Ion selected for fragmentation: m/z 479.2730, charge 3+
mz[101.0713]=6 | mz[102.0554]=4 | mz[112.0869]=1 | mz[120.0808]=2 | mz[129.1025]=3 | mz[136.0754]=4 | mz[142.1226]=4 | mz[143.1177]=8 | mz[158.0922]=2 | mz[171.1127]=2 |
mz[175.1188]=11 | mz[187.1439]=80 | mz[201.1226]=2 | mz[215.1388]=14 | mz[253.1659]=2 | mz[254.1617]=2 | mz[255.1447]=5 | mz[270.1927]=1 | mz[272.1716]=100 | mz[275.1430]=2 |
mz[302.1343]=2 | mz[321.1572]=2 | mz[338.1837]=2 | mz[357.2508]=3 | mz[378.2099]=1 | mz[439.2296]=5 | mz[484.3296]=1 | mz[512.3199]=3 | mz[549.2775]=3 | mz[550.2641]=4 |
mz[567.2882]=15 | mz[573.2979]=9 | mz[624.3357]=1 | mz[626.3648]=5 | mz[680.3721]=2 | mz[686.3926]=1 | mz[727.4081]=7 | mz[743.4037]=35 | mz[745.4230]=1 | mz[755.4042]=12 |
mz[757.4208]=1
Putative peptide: SPPRASLTRTPPR [more likely than not]
Neutral mass: 1434.797 Da
Fragment ions:
112.0869	R-NH3 immonium
158.0922	y1-NH3
175.1188	y1
254.1617	y2-H2O
255.1447	b5++
272.1716	y2
626.3648	PRASLT internal

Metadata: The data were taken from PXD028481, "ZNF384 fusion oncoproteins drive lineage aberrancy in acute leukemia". Sampled organism(s): Homo sapiens. Digestion of the proteins employed trypsin. Spectra were recorded on Q Exactive using HCD fragmentation.